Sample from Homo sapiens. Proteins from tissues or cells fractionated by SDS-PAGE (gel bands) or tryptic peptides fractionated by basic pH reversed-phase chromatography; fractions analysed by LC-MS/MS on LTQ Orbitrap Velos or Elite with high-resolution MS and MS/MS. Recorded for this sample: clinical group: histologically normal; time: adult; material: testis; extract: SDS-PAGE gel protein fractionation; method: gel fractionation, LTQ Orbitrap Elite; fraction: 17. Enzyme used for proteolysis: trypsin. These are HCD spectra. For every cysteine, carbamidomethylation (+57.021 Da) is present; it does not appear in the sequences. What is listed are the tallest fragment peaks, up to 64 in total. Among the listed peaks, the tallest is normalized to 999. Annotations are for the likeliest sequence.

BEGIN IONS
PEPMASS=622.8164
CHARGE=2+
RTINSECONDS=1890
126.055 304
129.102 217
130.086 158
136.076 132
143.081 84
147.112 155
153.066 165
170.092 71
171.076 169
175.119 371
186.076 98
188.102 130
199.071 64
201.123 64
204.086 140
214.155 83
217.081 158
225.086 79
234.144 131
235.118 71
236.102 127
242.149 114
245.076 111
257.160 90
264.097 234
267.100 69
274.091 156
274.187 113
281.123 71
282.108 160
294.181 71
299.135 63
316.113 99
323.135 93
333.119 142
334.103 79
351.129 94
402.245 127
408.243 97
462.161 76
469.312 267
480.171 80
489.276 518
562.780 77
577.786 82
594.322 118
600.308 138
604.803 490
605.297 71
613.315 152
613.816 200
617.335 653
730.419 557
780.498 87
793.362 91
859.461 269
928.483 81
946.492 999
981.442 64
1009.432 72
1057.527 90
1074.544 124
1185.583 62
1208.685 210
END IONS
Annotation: a1 (143.08), b1 (171.08), y1 (175.12), int SE-H2O (199.07), int LQ-CO (214.16), int SE (217.08), int LQ (242.15), y2-NH3 (257.16), y2 (274.19), b2-H2O (281.12), b2-NH3 (282.11), b2 (299.14), y3 (402.25), y4 (489.28), y5-NH3 (600.31), y5 (617.34), y6 (730.42), y7 (859.46), y8-H2O (928.48), y8 (946.49), y9-NH3 (1057.53), y9 (1074.54)
Sequence: [Acetyl]-QQSELQSQVR
How sure: high
Mods: acetylation on the N-terminus
Chemical formula: C50H85N17O20
Theoretical neutral mass: 1243.6157 Da
Backbone bonds with an ion: 9 of 9
Protein match: LIM and SH3 domain protein 1 (LASP1, Q14847)
Residues: 76-85
Neutral mass: 1243.618 Da
Order not shown by the fragments: none